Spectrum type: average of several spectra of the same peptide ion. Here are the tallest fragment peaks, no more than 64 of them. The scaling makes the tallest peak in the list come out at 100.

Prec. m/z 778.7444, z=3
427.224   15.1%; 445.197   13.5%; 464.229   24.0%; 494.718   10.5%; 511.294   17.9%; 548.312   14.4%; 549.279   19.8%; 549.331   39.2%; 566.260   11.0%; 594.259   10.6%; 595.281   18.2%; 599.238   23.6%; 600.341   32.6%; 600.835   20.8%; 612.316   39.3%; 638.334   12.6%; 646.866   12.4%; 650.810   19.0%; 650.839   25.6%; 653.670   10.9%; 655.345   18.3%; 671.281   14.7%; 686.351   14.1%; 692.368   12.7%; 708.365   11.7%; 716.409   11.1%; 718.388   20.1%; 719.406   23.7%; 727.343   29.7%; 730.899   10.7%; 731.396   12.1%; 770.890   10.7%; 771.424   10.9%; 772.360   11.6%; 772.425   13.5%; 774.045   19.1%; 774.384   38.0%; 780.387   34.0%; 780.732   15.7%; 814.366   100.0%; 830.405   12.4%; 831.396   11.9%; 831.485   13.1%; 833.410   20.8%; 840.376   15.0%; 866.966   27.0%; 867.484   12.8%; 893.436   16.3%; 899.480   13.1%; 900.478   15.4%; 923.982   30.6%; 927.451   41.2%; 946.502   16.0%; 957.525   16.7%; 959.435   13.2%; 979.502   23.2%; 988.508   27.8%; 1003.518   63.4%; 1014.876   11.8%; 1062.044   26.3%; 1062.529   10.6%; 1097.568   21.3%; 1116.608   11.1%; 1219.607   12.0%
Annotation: y6 (718.388); y7 (833.410); y8 (946.502); y9 (1003.518); y10 (1116.608); y19 2+ (893.436); b6 (549.331); b9-H2O (772.425)
Call: LGPPLAPSGGGGGEALGLDLEVETK
Probability correct: 0.90
Mods: none | Formula: C102H168N26O36 | Cleavages seen: 6 of 24 | Stretches of unproven order: L1-A6, P7-A15, L20-K25

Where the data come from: This sample is of Zea mays origin. Fragmentation was done with CID.